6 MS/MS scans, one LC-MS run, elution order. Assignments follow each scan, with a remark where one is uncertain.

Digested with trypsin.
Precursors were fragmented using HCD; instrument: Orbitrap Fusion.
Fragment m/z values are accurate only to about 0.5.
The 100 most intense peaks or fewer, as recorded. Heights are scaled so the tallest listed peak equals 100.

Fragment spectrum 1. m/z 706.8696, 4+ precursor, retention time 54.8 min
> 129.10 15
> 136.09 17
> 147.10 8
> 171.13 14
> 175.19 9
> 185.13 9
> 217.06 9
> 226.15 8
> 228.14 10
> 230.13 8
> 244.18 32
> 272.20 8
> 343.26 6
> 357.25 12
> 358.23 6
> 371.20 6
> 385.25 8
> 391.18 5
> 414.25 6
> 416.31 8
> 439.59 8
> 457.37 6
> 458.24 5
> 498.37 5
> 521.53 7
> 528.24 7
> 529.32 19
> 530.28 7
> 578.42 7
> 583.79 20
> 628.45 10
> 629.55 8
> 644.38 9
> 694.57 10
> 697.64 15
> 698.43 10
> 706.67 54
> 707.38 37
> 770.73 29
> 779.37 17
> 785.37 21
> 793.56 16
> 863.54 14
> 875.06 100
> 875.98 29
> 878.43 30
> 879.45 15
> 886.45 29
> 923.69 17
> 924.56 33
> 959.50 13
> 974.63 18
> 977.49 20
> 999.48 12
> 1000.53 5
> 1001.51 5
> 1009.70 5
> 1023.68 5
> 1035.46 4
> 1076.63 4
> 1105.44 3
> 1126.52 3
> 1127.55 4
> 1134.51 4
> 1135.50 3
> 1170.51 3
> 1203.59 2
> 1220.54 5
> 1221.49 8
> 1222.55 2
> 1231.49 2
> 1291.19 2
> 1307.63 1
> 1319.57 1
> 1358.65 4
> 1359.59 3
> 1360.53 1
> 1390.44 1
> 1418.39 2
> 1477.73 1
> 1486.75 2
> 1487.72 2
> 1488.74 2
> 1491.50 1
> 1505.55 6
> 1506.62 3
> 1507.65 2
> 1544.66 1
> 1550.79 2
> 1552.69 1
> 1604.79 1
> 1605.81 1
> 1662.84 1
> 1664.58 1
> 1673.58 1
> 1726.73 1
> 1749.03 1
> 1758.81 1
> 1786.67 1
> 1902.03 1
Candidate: EKGYTSLVVVPVGHHSVEDFN[Deamidated]ATLPK
Match confidence: 0.95
Formula: C128H198N32O40
Interpreted peaks: 129.10 = y1-H2O+ | 136.09 = imm. Y | 147.10 = y1+ | 226.15 = y2-H2O+ | 230.13 = a2+ | 244.18 = y2+ | 357.25 = y3+ | 529.32 = y5+ | 530.28 = y5+ iso1 | 583.79 = y16+++ | 644.38 = y6+ | 779.37 = b7+ | 793.56 = b15-H2O++ | 875.06 = y16++ | 878.43 = b8+ | 879.45 = b8+ iso1 | 886.45 = b17-H2O++ | 924.56 = y17++ | 959.50 = b9-H2O+ | 977.49 = b9+ | 1023.68 = y19++ | 1035.46 = y9+ | 1076.63 = b10+ | 1134.51 = y10+ | 1135.50 = y10+ iso1 | 1221.49 = y11+ | 1222.55 = y11+ iso1 | 1358.65 = y12+ | 1359.59 = y12+ iso1 | 1552.69 = y14+

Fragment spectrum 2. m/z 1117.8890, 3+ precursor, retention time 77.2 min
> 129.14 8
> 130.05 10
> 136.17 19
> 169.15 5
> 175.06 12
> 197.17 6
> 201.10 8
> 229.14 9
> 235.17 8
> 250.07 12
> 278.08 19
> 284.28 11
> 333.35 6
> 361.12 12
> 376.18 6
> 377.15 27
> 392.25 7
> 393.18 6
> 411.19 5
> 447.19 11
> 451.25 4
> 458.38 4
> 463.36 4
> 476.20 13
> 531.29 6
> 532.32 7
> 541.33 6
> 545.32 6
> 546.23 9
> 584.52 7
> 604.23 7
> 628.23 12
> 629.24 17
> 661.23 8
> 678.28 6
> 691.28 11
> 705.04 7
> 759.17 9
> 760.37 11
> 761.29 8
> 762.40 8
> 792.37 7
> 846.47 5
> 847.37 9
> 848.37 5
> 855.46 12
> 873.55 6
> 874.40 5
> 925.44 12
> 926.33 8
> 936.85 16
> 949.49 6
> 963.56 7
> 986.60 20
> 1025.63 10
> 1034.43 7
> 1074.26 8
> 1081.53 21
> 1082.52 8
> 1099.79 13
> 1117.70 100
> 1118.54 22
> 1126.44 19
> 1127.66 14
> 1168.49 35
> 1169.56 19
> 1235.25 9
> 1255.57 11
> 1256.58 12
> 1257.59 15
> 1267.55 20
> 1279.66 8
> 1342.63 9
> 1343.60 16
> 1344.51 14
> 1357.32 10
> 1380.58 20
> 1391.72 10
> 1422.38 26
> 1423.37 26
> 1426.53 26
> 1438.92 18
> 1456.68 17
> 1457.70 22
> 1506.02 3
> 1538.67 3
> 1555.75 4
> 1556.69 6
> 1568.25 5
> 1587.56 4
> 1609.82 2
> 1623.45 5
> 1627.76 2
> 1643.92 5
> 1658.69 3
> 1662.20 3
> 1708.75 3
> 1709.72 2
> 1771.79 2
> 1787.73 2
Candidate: NYVVYETTRN[Deamidated]GQPWYVLVSGVYASKEEAK
Match confidence: 0.75
Runners-up: NYVVYETTRNGQ[Deamidated]PWYVLVSGVYASKEEAK [0.15]
The peaks do not settle the modification site.
Interpreted peaks for the first candidate: 130.05 = y1-NH3+ | 136.17 = imm. Y | 201.10 = y2-NH3+ | 250.07 = a2+ | 278.08 = b2+ | 377.15 = b3+ | 463.36 = y8++ | 476.20 = y4+ or b4+ | 541.33 = y10++ | 604.23 = y5+ | 691.28 = y6+ | 846.47 = b14-H2O++ | 855.46 = b14++ | 925.44 = y8+ | 926.33 = y8+ iso1 | 936.85 = b15++ | 963.56 = y17++ | 986.60 = b16++ | 1025.63 = y27+++ | 1081.53 = y10+ | 1082.52 = y10+ iso1 | 1126.44 = b9+ | 1168.49 = y11+ | 1169.56 = y11+ iso1 | 1267.55 = y12+ | 1357.32 = y24++ | 1380.58 = y13+ | 1426.53 = b12+ | 1438.92 = y25++ or b25++ | 1568.25 = b27++ | 1709.72 = b14+

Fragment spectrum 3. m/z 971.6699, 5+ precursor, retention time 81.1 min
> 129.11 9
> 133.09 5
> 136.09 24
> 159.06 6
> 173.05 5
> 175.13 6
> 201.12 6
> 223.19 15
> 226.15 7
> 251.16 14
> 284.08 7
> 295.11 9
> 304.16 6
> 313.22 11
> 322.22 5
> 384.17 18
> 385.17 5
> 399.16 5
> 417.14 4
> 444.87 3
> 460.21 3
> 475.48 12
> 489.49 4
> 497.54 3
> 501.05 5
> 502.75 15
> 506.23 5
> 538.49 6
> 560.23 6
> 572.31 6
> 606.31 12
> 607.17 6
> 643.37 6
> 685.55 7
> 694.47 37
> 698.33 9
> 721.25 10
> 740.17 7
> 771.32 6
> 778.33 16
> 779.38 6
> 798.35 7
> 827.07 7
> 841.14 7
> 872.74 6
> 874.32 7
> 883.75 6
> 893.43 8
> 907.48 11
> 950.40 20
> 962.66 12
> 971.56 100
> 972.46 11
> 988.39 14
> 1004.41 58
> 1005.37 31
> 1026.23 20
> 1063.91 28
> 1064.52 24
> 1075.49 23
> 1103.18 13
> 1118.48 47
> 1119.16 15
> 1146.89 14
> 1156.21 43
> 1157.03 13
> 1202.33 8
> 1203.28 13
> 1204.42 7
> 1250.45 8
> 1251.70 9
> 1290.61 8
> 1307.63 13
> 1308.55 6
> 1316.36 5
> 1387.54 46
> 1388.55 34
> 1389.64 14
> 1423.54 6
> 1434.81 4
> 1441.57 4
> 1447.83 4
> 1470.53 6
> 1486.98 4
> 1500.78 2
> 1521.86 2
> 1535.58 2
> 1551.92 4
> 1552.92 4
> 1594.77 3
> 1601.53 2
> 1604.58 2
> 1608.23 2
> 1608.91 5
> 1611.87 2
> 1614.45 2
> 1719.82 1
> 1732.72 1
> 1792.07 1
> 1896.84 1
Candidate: HIAHDFNDPLTWSHNRVEGKQEYTSLLYIPSQAPWDMWNR via the M+2 peak
Match confidence: 0.90
Formula: C220H315N61O63S
Interpreted peaks: 136.09 = imm. Y | 159.06 = imm. W | 175.13 = y1+ | 223.19 = a2+ | 251.16 = b2+ | 304.16 = b3-H2O+ | 322.22 = b3+ | 502.75 = y7++ | 538.49 = y8++ | 606.31 = y4+ | 607.17 = y4+ iso1 | 694.47 = y11++ | 721.25 = y5+ | 893.43 = b15++ | 907.48 = y6+ | 950.40 = b8+ | 1004.41 = y7+ | 1005.37 = y7+ iso1 | 1026.23 = b26+++ | 1063.91 = b27+++ | 1075.49 = y8+ | 1118.48 = b28+++ | 1156.21 = b29+++ | 1290.61 = y10+ | 1387.54 = y11+ | 1388.55 = y11+ iso1 | 1500.78 = y12+

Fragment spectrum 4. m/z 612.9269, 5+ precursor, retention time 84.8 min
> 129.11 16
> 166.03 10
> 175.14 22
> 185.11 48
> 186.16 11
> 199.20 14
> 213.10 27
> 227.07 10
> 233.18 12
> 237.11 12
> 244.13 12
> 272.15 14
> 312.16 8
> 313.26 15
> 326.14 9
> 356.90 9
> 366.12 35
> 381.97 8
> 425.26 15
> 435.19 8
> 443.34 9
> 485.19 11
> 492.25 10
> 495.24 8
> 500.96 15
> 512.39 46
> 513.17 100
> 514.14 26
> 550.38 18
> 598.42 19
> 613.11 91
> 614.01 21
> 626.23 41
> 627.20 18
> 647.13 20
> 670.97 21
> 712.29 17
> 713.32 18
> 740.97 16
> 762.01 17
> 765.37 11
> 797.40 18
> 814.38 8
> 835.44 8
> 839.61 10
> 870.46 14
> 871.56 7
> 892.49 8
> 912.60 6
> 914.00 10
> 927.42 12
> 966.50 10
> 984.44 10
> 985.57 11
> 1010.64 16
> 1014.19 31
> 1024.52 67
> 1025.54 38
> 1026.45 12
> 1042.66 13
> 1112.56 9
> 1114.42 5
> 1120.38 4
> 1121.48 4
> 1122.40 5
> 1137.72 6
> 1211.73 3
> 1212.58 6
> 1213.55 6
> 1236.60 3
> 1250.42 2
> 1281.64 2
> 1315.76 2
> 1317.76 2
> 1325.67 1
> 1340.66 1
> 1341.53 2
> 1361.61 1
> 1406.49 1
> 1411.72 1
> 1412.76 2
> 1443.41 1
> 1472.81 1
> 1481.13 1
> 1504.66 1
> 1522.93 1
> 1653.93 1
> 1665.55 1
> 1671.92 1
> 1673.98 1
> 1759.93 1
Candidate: [Formyl]-HAEFLAQDDGVIHLLHVLPGSASLSLHR
Match confidence: 0.90
Formula: C137H214N40O40
Interpreted peaks: 166.03 = b1+ | 175.14 = y1+ | 213.10 = y3++ | 237.11 = b2+ | 312.16 = y2+ | 313.26 = y5++ | 356.90 = y6++ | 366.12 = b3+ | 425.26 = y3+ | 485.19 = a4+ | 512.39 = y4+ | 513.17 = b4+ | 514.14 = b4+ iso1 | 626.23 = b5+ | 627.20 = b5+ iso1 | 712.29 = y6+ | 765.37 = y7-H2O+ | 797.40 = a7+ | 835.44 = b15-H2O++ | 870.46 = y8+ | 871.56 = y8+ iso1 | 927.42 = y9+ | 1024.52 = y10+ | 1025.54 = y10+ iso1 | 1112.56 = b10+ | 1137.72 = y11+ | 1236.60 = y12+

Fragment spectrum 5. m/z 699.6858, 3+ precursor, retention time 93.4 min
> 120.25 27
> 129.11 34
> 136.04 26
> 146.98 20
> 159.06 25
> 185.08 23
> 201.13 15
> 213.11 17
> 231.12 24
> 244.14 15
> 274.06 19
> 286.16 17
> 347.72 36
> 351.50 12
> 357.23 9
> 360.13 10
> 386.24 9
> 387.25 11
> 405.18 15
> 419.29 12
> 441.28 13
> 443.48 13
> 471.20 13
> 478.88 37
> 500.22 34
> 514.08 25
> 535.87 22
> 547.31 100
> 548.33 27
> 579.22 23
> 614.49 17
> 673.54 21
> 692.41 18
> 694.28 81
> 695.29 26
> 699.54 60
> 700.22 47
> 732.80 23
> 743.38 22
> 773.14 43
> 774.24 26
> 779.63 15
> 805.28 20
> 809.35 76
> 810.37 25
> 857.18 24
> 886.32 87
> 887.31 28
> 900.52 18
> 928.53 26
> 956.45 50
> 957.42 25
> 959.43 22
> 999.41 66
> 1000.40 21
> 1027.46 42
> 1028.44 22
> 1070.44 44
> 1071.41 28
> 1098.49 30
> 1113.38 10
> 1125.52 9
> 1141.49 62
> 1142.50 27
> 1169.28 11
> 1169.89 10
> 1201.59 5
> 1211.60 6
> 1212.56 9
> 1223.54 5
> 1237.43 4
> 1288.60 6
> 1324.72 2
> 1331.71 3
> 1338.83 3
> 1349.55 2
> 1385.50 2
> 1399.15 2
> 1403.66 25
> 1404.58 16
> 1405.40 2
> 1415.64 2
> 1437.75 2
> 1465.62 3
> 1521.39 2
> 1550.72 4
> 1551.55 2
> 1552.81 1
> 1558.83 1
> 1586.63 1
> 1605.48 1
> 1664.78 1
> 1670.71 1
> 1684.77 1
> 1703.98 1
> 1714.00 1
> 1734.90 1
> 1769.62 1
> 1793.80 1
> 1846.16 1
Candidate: [Formyl]-SDEEGRALLAAFDFPFRK
Match confidence: 0.60
Runners-up: S[Formyl]DEEGRALLAAFDFPFRK [0.25]
The peaks do not settle the modification site.
Interpreted peaks for the first candidate: 129.11 = y1-H2O+ | 146.98 = y1+ | 231.12 = b2+ | 274.06 = y4++ or b5++ | 286.16 = y2-NH3+ | 347.72 = y5++ | 351.50 = b6++ | 360.13 = b3+ | 387.25 = b7++ | 478.88 = y7++ | 500.22 = b9++ | 535.87 = b10++ | 547.31 = y4+ | 548.33 = y4+ iso1 | 694.28 = y5+ | 695.29 = y5+ iso1 | 773.14 = b7+ | 774.24 = b7+ iso1 | 805.28 = y14++ | 809.35 = y6+ | 810.37 = y6+ iso1 | 886.32 = b8+ | 887.31 = b8+ iso1 | 956.45 = y7+ | 957.42 = y7+ iso1 | 999.41 = b9+ | 1000.40 = b9+ iso1 | 1027.46 = y8+ | 1028.44 = y8+ iso1 | 1070.44 = b10+ | 1071.41 = b10+ iso1 | 1098.49 = y9+ | 1141.49 = b11+ | 1142.50 = b11+ iso1 | 1211.60 = y10+ | 1288.60 = b12+ | 1324.72 = y11+ | 1385.50 = b13-H2O+ | 1403.66 = b13+ | 1404.58 = b13+ iso1 | 1550.72 = b14+ | 1551.55 = b14+ iso1

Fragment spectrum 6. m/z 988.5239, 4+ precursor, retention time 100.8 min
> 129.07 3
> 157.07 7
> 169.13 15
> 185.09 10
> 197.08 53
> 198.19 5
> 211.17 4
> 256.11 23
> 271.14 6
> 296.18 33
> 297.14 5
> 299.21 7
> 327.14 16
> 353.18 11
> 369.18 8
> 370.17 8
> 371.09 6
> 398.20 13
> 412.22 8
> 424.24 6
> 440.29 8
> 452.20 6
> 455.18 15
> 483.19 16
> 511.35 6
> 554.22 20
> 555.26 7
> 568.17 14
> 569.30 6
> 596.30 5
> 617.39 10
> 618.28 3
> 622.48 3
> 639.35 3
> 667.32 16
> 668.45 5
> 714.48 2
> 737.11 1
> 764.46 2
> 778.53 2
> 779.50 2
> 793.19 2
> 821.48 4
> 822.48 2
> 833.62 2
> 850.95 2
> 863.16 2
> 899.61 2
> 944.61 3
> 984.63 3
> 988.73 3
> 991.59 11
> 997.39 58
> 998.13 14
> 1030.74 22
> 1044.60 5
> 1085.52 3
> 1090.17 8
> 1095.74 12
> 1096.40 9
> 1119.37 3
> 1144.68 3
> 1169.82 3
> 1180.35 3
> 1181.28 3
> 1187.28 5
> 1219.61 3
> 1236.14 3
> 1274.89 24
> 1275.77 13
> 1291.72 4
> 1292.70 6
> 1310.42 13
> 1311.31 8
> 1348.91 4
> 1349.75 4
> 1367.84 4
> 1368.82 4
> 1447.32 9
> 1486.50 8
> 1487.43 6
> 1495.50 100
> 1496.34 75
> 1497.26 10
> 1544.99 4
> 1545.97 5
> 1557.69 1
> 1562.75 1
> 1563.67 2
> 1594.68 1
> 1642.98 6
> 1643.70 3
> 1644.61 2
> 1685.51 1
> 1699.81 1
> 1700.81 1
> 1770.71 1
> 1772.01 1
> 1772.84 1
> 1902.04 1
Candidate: unassigned